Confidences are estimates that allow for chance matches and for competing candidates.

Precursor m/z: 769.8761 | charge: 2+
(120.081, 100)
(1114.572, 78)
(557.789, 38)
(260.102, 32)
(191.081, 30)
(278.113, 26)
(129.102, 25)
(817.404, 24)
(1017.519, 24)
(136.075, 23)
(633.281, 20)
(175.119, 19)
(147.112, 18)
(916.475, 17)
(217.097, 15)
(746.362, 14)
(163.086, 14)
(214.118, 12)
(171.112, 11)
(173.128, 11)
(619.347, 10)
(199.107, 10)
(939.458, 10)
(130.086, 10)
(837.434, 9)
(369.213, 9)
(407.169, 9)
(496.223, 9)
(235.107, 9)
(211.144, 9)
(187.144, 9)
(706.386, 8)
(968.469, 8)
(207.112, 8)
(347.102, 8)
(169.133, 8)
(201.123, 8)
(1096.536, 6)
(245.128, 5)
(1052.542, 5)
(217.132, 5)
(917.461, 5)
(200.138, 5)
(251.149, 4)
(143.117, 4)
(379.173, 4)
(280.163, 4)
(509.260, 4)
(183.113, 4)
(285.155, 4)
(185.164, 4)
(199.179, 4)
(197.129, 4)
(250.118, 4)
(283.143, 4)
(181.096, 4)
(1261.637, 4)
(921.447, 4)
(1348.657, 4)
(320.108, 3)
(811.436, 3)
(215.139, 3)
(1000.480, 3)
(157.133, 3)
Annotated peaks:
mz,ion
120.081,Imm-F
129.102,y1-H2O
130.086,y1-NH3
143.117,int. VA-CO
147.112,y1
163.086,a1
171.112,int. VA
173.128,int. TV-CO
181.096,int. PT-H2O
183.113,int. TV-H2O
191.081,b1
199.107,int. PT
201.123,int. TV
207.112,int. SF-CO
217.097,int. SF-H2O
217.132,int. FP-CO
235.107,int. SF
245.128,int. FP
250.118,a2
251.149,int. LH
260.102,b2-H2O
278.113,b2
369.213,int. PTVA
407.169,b3-H2O
496.223,y4
509.260,y9++
557.789,y10++
633.281,y5
746.362,y6
817.404,y7
916.475,y8
1017.519,y9
1114.572,y10
1261.637,y11
Call: (carb)-FSFPTVALHSMMK
Probability: 99%
Competing matches: none found
Mods: carbamylation on the N-terminus; Share of listed intensity explained: 75%; From protein: Probable ATP-dependent RNA helicase DDX49 (DDX49, Q9Y6V7); Taxon: Homo sapiens; Stretches of unproven order: S10-M12

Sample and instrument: Sample organism: Homo sapiens. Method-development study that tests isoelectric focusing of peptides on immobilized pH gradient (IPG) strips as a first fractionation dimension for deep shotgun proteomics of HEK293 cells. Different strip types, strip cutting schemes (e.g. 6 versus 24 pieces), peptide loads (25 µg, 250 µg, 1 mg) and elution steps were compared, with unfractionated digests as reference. Enzyme used for proteolysis: trypsin. Peptides were fragmented with HCD.